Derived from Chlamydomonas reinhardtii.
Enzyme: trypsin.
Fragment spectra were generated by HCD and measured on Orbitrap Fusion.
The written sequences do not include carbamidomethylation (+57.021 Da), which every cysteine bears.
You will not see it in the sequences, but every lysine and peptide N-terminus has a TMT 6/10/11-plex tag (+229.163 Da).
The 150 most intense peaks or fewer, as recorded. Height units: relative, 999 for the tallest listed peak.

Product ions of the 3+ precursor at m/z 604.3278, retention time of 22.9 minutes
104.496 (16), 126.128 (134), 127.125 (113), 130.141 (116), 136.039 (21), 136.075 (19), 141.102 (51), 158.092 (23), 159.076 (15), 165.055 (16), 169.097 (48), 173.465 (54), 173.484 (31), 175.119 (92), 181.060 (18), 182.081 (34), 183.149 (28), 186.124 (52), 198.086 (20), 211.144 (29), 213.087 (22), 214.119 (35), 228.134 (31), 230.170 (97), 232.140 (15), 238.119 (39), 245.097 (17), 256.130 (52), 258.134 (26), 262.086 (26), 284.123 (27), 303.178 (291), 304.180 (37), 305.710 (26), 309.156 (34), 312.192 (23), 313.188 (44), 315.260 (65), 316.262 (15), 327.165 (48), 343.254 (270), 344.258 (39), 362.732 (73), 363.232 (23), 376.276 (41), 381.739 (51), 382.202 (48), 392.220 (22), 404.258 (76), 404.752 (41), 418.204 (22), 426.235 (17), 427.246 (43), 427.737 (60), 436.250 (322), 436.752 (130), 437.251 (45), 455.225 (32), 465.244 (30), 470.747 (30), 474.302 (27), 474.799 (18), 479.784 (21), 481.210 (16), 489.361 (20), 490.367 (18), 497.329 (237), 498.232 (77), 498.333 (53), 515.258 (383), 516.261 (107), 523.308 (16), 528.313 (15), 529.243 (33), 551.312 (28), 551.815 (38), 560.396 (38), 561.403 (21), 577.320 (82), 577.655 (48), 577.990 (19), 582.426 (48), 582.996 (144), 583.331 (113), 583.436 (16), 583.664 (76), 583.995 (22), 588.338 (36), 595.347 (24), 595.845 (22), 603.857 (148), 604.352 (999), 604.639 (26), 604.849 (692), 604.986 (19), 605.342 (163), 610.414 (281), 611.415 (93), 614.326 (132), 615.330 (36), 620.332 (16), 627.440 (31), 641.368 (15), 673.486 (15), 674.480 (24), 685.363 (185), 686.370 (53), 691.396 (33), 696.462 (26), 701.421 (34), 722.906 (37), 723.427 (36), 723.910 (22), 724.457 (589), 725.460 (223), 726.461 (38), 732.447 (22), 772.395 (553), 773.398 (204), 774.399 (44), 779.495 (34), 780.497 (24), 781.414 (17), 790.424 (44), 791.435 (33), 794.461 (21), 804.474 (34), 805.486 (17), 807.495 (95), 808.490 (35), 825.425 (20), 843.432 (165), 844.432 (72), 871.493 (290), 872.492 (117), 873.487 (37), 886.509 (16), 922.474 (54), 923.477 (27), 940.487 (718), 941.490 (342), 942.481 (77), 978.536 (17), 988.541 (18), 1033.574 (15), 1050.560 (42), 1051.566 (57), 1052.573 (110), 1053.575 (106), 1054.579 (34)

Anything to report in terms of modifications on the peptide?
Yes, it bears oxidation on M6.

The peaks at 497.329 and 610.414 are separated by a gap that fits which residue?
The two peaks differ by 113.085; this matches leucine or isoleucine (L/I), residue mass 113.084.

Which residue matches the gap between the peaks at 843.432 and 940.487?
The separation is 97.055, consistent with proline (P) at residue mass 97.053.

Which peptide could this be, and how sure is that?
IPGLNM[+15.9949]PASAVPDAGR
Certainty: very high

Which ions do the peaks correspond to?
reporter (126.13), reporter (127.13), reporter (130.14), int(PA-CO) (141.10), y1-NH3 (158.09), int(AS) (159.08), int(PA) (169.10), y1 (175.12), int(PD) (213.09), int(LN) (228.13), whole tag (230.17), y2 (232.14), int(PAS-H2O) (238.12), int(M[+15.9949]P) (245.10), int(PAS) (256.13), y5²⁺ (258.13), int(NM[+15.9949]) (262.09), int(PDA) (284.12), y3 (303.18), y3+i (304.18), a1 (315.26), a1+i (316.26), int(PASA) (327.17), b1 (343.25), b1+i (344.26), y4 (418.20), int(PASAV) (426.24), y10²⁺ (470.75), b3 (497.33), y5-NH3 (498.23), b3+i (498.33), y5 (515.26), y5+i (516.26), int(PGLNM[+15.9949]) (529.24), p-CH4SO³⁺ (583.00), p-CH4SO³⁺+i (583.33), p-CH4SO³⁺+2i (583.66), p-CH4SO³⁺+3i (584.00), b4 (610.41), b4+i (611.42), y6 (614.33), y6+i (615.33), y7 (685.36), y7+i (686.37), a5 (696.46), b5 (724.46), b5+i (725.46), b5+2i (726.46), y8 (772.40), y8+i (773.40), y8+2i (774.40), b6-CH4SO (807.50), y9-H2O (825.43), y9 (843.43), y9+i (844.43), b6 (871.49), b6+i (872.49), y10-H2O (922.47), y10-H2O+i (923.48), y10 (940.49), y10+i (941.49)